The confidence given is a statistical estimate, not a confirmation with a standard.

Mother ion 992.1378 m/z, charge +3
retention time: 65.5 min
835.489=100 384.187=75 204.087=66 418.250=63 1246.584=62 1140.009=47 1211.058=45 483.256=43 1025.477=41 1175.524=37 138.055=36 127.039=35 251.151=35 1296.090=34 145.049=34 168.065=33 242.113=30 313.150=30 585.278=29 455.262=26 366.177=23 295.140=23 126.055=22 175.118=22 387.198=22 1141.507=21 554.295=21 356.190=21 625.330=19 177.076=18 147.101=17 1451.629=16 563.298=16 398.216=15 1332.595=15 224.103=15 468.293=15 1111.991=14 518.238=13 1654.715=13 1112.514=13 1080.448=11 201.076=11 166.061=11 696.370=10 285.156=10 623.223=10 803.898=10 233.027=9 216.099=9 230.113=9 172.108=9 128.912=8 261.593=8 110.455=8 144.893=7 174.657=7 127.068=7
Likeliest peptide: PGSAAVAAAGGDAGEGEGEAAAEGADPNRPPVR
Match confidence: very likely
Alternative assignments: n/a
Modifications: none; Calculated mass: 2973.3813 Da; Error: +3.5 ppm; Matched intensity: 59%; Cleavages seen: 12 of 32; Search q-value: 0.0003; Taxon: Chlamydomonas reinhardtii; Observed mass: 2973.392 Da
Matched peaks: 835.489: y7, 384.187: b5, 418.250: y7++, 1246.584: y27++, 1140.009: y24++, 1211.058: y26++, 483.256: b6, 1025.477: y21++, 1175.524: y25++, 1296.090: y28++, 242.113: b3, 313.150: b4, 455.262: a6, 366.177: b5-H2O, 295.140: b4-H2O, 175.118: y1, 554.295: b7, 356.190: a5, 625.330: b8, 224.103: b3-H2O, 468.293: y4, 696.370: b9, 285.156: a4, 803.898: y16++, 216.099: internal-GSA, 230.113: internal-SAA

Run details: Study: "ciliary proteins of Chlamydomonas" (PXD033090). The sample was taken from Chlamydomonas reinhardtii. Recorded for this sample: strain: 21gr (CC-1690, mt+); genotype: wild type; material: cilia. Enzymatic digestion was performed using trypsin. Fragmentation by HCD; spectra measured on Q Exactive HF.